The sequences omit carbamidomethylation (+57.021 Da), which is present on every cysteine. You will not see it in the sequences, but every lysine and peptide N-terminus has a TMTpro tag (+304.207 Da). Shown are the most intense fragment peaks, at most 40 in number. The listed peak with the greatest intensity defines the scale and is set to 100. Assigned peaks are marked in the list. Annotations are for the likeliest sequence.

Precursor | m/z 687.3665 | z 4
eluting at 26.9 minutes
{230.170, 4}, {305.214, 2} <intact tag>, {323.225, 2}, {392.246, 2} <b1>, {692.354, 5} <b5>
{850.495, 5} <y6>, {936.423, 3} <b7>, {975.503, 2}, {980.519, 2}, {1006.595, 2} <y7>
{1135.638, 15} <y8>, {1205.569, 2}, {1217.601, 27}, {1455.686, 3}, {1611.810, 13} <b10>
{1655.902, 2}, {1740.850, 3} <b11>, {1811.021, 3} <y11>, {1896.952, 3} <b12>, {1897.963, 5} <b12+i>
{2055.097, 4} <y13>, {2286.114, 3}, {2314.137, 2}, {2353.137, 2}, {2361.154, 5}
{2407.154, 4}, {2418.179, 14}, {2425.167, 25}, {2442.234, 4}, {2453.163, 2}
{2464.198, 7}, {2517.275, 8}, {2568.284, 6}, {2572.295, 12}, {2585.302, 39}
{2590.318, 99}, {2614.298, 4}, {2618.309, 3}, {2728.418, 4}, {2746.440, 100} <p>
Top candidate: SAGGDEN[Deamidated]KENERPSAGSK
Reliability: favoured, 70%
Lower-ranked matches: SAGGDENKEN[Deamidated]ERPSAGSK, outside chance, 15%
The peaks do not settle the modification site.
Protein match: Signal recognition particle subunit SRP68 (Srp68, A0A8I6G2B2); Protein positions: 99-116; Observed mass: 2745.437 Da

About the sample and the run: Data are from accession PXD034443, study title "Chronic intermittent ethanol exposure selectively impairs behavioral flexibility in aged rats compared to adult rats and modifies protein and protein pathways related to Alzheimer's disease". The biological material was derived from Rattus norvegicus. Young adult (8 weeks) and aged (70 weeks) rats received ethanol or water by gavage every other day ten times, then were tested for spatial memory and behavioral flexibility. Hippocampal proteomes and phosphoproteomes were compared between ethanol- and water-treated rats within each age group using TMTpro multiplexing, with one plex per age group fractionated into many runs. Sample details: material: hippocampus; time: young adult (8 weeks old at start); tmt mix: ethanol gavage and water gavage rats; fraction: 17. Digest: trypsin. For these measurements the instrument was Q Exactive HF.